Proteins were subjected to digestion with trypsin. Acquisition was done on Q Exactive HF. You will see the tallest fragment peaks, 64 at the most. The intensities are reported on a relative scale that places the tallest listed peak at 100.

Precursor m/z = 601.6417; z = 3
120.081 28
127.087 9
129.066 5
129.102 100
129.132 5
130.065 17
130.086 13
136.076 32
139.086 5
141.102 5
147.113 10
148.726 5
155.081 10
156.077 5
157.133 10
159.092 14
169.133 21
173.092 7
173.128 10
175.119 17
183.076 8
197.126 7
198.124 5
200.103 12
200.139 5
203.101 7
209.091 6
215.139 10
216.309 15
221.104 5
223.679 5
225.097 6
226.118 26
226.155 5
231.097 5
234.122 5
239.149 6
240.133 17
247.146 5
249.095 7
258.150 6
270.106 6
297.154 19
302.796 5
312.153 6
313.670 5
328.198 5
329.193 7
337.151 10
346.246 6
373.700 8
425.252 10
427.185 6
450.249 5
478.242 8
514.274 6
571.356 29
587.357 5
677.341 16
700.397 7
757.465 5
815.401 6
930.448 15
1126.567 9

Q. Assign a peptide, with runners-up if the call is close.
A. {"AQKWYPVDDEPQAKK": "99%"}

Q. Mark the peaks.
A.
147.113	y1 +K
346.246	y3 +AK
571.356	y5 +PQ
700.397	y6 +E
930.448	y8 +DD
1126.567	y10 +PV
200.103	b2 +AQ
328.198	b3 +K
514.274	b4 +W
677.341	b5 +Y
129.102	y1-H2O
130.086	y1-NH3
183.076	b2-NH3
297.154	int. PQA
312.153	int. PVD
425.252	int. PQAK
427.185	int. PVDD
478.242	int. KWY
136.076	imm(Y)
159.092	imm(W)

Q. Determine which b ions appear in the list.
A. b2, b3, b4 and b5.

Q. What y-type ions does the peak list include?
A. y1, y3, y5, y6, y8 and y10.

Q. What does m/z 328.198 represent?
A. At m/z 328.198: b3, corresponding to the first 3 residues (AQK), charge 1+.

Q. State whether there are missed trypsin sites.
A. Count: 2. Location: after K3 and K14.